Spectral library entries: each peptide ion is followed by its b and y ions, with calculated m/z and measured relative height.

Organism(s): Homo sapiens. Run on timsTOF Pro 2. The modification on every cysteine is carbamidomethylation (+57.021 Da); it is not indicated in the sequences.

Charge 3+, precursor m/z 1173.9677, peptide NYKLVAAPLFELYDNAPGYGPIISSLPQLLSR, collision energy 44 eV
262.151	13	y2
375.235	29	y3
406.208	16	b3
429.248	75	b8 2+
488.319	70	y4
519.293	77	b4
559.324	74	b10 2+
618.361	24	b5
623.845	90	b11 2+
689.398	13	b6
690.914	29	y13 2+
713.430	49	y6
760.435	48	b7
772.446	59	y14 2+
849.483	82	y16 2+
885.001	66	y17 2+
911.972	77	b16 2+
913.547	37	y8
942.023	39	y18 2+
970.572	11	b9
989.009	11	b18 2+
1000.579	34	y9
1070.541	32	b19 2+
1113.663	11	y10
1202.131	69	y22 2+
1260.662	25	b23 2+
1304.178	91	b24 2+
1323.799	57	y12
1332.208	15	y24 2+
1380.734	100	y25 2+
1380.821	56	y13
1404.236	29	b26 2+
1416.253	13	y26 2+
1452.763	32	b27 2+
1557.847	11	y29 2+
1600.906	13	y15
1621.895	32	y30 2+
1629.876	59	b30 2+
1697.958	23	y16

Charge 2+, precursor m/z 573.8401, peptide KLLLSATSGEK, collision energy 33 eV
242.186	46	b2
276.155	39	y2
333.177	7	y3
355.270	18	b3
420.209	46	y4
468.354	33	b4
521.257	46	y5
592.294	17	y6
626.424	39	b6
679.326	87	y7
727.471	9	b7
792.410	50	y8
905.494	100	y9
1000.567	18	b10
1018.578	42	y10

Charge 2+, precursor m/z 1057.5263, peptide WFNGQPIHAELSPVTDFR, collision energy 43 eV
322.187	51	y2
437.214	32	y3
448.198	72	b3
538.262	100	y4
633.278	57	b5
730.331	17	b6
734.383	14	y6
821.415	30	y7
843.415	36	b7
934.499	16	y8
980.474	30	b8
1134.579	58	y10
1180.553	16	b10
1293.637	14	b11
1380.670	14	b12
1384.722	20	y12
1481.775	14	y13

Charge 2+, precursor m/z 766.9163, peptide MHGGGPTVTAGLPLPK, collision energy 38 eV
244.166	47	y2
269.107	47	b2
326.128	90	b3
440.171	45	b5
454.302	43	y4
695.445	84	y7
737.340	67	b8
796.493	71	y8
966.446	100	b11
1079.530	75	b12
1093.662	20	y11
1207.704	53	y13
1264.726	22	y14
1289.667	65	b14

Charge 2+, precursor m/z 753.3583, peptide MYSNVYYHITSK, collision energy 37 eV
295.111	89	b2
335.193	100	y3
448.277	11	y4
585.336	29	y5
595.254	71	b5
748.399	47	y6
911.462	49	y7
1010.531	25	y8
1058.440	11	b8
1124.573	30	y9
1211.605	40	y10
1272.572	62	b10

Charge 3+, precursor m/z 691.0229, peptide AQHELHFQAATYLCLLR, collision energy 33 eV
496.241	100	b8 2+
561.318	12	y4
604.826	55	y10 2+
674.402	27	y5
837.465	22	y6
938.513	26	y7
1009.550	26	y8
1355.714	12	y11

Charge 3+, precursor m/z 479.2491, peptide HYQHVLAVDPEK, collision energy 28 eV
276.155	25	y2
283.627	100	b4 2+
301.130	37	b2
333.161	16	b5 2+
373.208	81	y3
389.703	57	b6 2+
425.222	64	b7 2+
429.188	16	b3
474.756	46	b8 2+
488.235	20	y4
504.280	22	y9 2+
566.247	44	b4
587.304	47	y5
645.317	7	b11 2+
658.341	27	y6
665.315	30	b5
771.425	31	y7
1063.532	13	b9

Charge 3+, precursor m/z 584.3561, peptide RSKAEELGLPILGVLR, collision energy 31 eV
443.272	51	b4
557.377	73	y5
572.315	100	b5
670.461	30	y6
701.358	13	b6
767.514	29	y7
814.442	12	b7
871.463	12	b8
937.619	12	y9
984.547	41	b9

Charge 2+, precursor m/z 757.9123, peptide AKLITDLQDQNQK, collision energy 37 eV
200.139	33	b2
313.223	100	b3
389.214	8	y3
426.307	16	b4
517.273	63	y4
527.355	26	b5
632.300	19	y5
642.382	45	b6
760.358	17	y6
873.442	31	y7
883.525	17	b8
988.469	7	y8
1089.517	36	y9
1126.610	17	b10
1202.601	34	y10
1315.685	51	y11

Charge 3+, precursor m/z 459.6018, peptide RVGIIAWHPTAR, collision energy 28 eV
246.156	47	y2
291.161	40	y5 2+
347.204	52	y3
426.282	53	b4
444.257	100	y4
539.366	30	b5
581.315	53	y5
601.843	42	b11 2+
610.404	21	b6
767.395	10	y6
796.483	20	b7

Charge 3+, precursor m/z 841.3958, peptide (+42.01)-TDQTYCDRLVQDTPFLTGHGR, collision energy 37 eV
213.614	9	y4 2+
387.151	21	b3
394.214	31	y7 2+
426.221	55	y4
442.741	77	y8 2+
488.199	94	b4
493.264	76	y9 2+
527.268	71	y5
541.714	81	b8 2+
550.778	22	y10 2+
614.807	24	y11 2+
640.353	100	y6
651.262	19	b5
664.341	8	y12 2+
711.820	9	b11 2+
787.421	58	y7
798.934	61	y14 2+
819.857	36	b13 2+
884.474	82	y8
936.463	40	y16 2+
985.521	33	y9
1017.994	22	y17 2+
1068.518	24	y18 2+
1082.421	9	b8
1100.548	53	y10
1132.547	17	y19 2+
1190.061	58	y20 2+
1195.505	8	b9
1228.607	13	y11
1294.573	28	b10

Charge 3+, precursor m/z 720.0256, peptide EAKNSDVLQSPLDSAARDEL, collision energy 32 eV
329.182	63	b3
372.680	34	b7 2+
429.222	11	b8 2+
493.251	68	b9 2+
530.257	28	b5
532.273	51	y4
536.767	20	b10 2+
543.775	100	y10 2+
587.291	84	y11 2+
603.310	38	y5
641.836	52	b12 2+
645.284	55	b6
674.347	22	y6
707.862	22	y13 2+
742.865	54	b14 2+
744.352	48	b7
761.379	38	y7
857.436	54	b8
858.426	68	y16 2+
876.406	22	y8
891.953	22	b17 2+
949.466	12	b18 2+
979.495	67	y18 2+
985.495	31	b9
989.490	41	y9
1013.987	34	b19 2+
1015.013	53	y19 2+
1072.527	9	b10
1086.543	75	y10
1173.575	9	y11
1301.633	20	y12
1397.691	33	b13

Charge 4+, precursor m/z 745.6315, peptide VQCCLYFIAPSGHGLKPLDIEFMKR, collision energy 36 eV
228.134	28	b2
303.214	50	y2
388.165	14	b3
412.228	24	y6 2+
548.196	11	b4
574.810	64	y9 2+
581.323	26	y4
661.280	24	b5
710.365	51	y5
723.911	11	y12 2+
792.440	66	y13 2+
820.951	61	y14 2+
823.449	36	y6
824.343	34	b6
852.405	27	b15 2+
864.467	53	y15 2+
912.993	100	y16 2+
938.476	15	y7
948.512	69	y17 2+
971.411	12	b7
1005.054	67	y18 2+
1051.560	52	y8
1078.588	11	y19 2+
1148.613	43	y9
1160.120	45	y20 2+
1276.708	51	y10